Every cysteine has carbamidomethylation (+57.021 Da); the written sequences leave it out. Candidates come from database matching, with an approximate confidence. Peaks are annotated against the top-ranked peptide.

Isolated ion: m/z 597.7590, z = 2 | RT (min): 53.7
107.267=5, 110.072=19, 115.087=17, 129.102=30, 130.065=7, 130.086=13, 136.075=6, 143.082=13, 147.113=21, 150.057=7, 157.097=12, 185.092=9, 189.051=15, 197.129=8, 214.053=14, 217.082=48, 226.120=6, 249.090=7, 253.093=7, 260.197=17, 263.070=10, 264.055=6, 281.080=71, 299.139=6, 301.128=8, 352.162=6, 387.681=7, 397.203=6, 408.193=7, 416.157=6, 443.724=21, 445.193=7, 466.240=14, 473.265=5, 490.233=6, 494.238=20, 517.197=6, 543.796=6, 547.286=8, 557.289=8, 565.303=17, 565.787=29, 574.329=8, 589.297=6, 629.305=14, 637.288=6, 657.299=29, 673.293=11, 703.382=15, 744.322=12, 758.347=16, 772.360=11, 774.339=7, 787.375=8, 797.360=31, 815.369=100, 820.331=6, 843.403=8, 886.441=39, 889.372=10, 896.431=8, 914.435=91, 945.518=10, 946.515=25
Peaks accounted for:
Imm-H: 110.07
a2: 115.09
internal GV-CO: 129.10
Imm-Y: 136.08
b2: 143.08
internal GV: 157.10
y2-CH4SO: 217.08
internal DH: 253.09
y2-H2O: 263.07
y2: 281.08
internal HY: 301.13
internal VDH: 352.16
internal DHY: 416.16
a5: 466.24
b5: 494.24
a6: 629.31
b6: 657.30
b7: 758.35
y7-CH4SO: 774.34
a8: 787.38
b8-H2O: 797.36
b8: 815.37
y7-H2O: 820.33
a9: 886.44
y8-CH4SO: 889.37
b9-H2O: 896.43
b9: 914.44
Candidates, best first:
1) AAVDHYTGVM(+15.99)D [99%]
PTMs: oxidation on M10 | Formula: C50H75N13O19S | Error: +1.0 ppm | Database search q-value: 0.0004 | Taxon: Saccharomyces cerevisiae | Cleavage: one end was not made by the enzyme | Stretches of unproven order: V3-H5, M10-D11

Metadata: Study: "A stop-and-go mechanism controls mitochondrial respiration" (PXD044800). This sample is of Saccharomyces cerevisiae origin. Recorded for this sample: material: mitochondria. Protease: trypsin. Measurements were performed with Orbitrap Exploris 480 as the instrument.